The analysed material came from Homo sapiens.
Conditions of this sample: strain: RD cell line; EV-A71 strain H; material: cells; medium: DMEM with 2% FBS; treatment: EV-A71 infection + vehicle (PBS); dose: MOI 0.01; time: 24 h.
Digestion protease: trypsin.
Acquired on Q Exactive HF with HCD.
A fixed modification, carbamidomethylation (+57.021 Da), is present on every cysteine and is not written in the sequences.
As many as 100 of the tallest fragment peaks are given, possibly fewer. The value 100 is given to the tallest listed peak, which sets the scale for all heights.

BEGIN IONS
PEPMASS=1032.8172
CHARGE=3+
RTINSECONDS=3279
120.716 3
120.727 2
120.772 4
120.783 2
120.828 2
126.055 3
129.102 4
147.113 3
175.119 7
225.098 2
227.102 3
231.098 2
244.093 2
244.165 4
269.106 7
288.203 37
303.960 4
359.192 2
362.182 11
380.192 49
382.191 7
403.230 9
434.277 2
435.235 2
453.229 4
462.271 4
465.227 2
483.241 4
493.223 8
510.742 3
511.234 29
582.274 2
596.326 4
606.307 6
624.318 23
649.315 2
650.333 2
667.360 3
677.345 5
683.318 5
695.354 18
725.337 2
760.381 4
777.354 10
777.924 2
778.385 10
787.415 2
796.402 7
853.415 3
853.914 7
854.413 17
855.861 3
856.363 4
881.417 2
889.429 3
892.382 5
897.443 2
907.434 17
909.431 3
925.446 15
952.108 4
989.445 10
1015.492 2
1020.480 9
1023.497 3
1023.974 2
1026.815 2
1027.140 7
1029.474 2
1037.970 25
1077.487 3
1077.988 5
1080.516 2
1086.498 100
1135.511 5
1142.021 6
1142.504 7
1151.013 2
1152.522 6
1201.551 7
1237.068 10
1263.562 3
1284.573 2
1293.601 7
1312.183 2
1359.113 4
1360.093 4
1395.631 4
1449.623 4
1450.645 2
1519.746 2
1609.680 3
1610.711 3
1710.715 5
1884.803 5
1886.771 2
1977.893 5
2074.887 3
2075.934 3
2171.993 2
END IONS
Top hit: ELHMLATEPPPGITCWQDKDQMDDLR
Posterior probability: 0.99
Precursor error: +4.7 ppm
Intensity explained: 78%
Backbone bonds with an ion: 19 of 25
Source protein: Ubiquitin-conjugating enzyme E2 T (UBE2T, Q9NPD8)
Protein positions: 10-35
Taxon: Homo sapiens
Ions assigned: [(175.119, "y1"), (288.203, "y2"), (403.230, "y3"), (777.354, "y6"), (892.382, "y7"), (1020.480, "y8"), (510.742, "y8++"), (1135.511, "y9"), (1263.562, "y10"), (1609.680, "y12"), (1710.715, "y13"), (855.861, "y13++"), (1977.893, "y16"), (989.445, "y16++"), (1037.970, "y17++"), (2171.993, "y18"), (1086.498, "y18++"), (1151.013, "y19++"), (1201.551, "y20++"), (1237.068, "y21++"), (1293.601, "y22++"), (1359.113, "y23++"), (952.108, "y24+++"), (380.192, "b3"), (511.234, "b4"), (624.318, "b5"), (695.354, "b6"), (796.402, "b7"), (925.446, "b8"), (1077.487, "y18-H2O++"), (1077.988, "y18-NH3++"), (1142.021, "y19-H2O++"), (1142.504, "y19-NH3++"), (362.182, "b3-H2O"), (493.223, "b4-H2O"), (606.307, "b5-H2O"), (677.345, "b6-H2O"), (778.385, "b7-H2O"), (907.434, "b8-H2O"), (483.241, "a4"), (596.326, "a5"), (667.360, "a6"), (1026.815, "parent-H2O+++"), (1027.140, "parent-NH3+++"), (227.102, "internal-EP"), (231.098, "internal-TE"), (244.093, "internal-QD"), (269.106, "internal-HM"), (382.191, "internal-LHM"), (453.229, "internal-HMLA"), (462.271, "internal-PPPGI"), (856.363, "y13++ 13C")]